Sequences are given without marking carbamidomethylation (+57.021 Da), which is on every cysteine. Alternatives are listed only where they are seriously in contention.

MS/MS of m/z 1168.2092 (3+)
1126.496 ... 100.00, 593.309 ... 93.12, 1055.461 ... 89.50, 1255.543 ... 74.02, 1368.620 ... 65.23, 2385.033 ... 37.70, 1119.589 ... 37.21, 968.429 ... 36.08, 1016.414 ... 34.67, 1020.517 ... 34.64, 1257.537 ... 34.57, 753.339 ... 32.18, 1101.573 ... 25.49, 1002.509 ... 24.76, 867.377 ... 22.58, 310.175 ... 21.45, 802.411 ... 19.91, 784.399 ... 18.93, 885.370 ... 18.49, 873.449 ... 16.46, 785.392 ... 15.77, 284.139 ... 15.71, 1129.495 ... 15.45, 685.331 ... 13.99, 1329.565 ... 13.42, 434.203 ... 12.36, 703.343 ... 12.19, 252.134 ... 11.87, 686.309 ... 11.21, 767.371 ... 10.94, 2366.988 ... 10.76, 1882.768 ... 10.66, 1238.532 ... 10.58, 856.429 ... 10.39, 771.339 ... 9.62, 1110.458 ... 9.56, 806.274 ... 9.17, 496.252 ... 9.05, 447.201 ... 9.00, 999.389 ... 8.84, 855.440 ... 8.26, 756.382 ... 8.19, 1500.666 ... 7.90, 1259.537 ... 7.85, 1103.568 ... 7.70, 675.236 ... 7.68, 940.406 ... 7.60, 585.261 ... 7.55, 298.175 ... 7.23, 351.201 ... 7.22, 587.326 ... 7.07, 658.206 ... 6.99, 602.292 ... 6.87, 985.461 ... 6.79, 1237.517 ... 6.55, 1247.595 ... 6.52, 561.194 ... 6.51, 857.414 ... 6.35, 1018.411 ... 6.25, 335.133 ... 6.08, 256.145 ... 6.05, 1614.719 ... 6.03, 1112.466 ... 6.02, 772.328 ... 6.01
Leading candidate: VGYNPATVAFVPISGFN[Ammonia-loss]GDNMLEASTNCPWYK
Conf.: doubtful
Alternatives: VGYNPATVAFVPISGFNGDN[Ammonia-loss]MLEASTNCPWYK (doubtful)
Too few site-determining ions to place the modification firmly.
Fragment ions (top candidate):
256.145  int(PW-CO)
284.139  int(PW)
298.175  int(PIS)
310.175  y2
335.133  int(GYN)
434.203  b4
447.201  int(PWY)
496.252  y3
585.261  b6-NH3
593.309  y4
602.292  b6
685.331  b7-H2O
686.309  b7-NH3
703.343  b7
753.339  y5
784.399  b8-H2O
785.392  b8-NH3
802.411  b8
855.440  b9-H2O
856.429  b9-NH3
867.377  y6
873.449  b9
968.429  y7
1002.509  b10-H2O
1020.517  b10
1055.461  y8
1101.573  b11-H2O
1119.589  b11
1126.496  y9
1237.517  y10-H2O
1238.532  y10-NH3
1255.543  y10
1368.620  y11
1882.768  y16
2366.988  y21-NH3

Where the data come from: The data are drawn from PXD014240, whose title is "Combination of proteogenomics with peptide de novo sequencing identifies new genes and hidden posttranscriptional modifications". Sampled organism(s): Sordaria macrospora. Recorded for this sample: strain: R19027 (wild type); genotype: wild type; genome: PRJNA391581; material: mycelium; time: 7 days; medium: BMM liquid medium; method: trypsin digestion, pH 8. Peptides were produced with trypsin as the protease.